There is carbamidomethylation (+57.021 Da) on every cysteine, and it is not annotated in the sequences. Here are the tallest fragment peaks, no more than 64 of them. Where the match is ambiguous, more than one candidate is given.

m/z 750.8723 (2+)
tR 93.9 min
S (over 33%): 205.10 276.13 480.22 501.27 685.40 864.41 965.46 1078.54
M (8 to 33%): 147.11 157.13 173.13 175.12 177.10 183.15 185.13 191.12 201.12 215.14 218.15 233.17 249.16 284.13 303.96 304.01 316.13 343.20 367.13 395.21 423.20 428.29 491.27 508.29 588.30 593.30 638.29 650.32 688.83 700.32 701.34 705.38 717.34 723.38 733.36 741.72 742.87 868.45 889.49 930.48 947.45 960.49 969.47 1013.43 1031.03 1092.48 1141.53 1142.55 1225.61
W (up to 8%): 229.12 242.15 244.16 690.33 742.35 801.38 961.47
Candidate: GFAFITFESPADAK - confident
PTMs: none; Formula: C71H101N15O21; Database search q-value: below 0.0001; Measured neutral mass: 1499.730 Da; Residues the ladder does not order: G1-F2, P10-D12
Explained peaks: 147.11 is y1, 177.10 is a2, 201.12 is y2-NH3, 205.10 is b2, 215.14 is internal-IT, 218.15 is y2, 276.13 is b3, 284.13 is internal-PAD, 395.21 is a4, 423.20 is b4, 501.27 is y5, 588.30 is y6, 700.32 is y7-NH3, 717.34 is y7, 742.35 is prec-NH3++, 864.41 is y8, 947.45 is y9-H2O, 965.46 is y9, 1078.54 is y10, 1225.61 is y11

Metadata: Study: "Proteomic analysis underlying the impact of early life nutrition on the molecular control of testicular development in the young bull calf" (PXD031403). The sample material stems from Bos taurus. Holstein bull calves were fed a high or moderate plane of nutrition for the first 12 weeks of life. Testes parenchyma proteomes were compared to see how early life nutrition affects testicular development. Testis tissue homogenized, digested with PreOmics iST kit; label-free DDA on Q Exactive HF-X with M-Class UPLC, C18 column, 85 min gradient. The sample: material: testes parenchyma. The digestion used trypsin. Peptide fragmentation: HCD.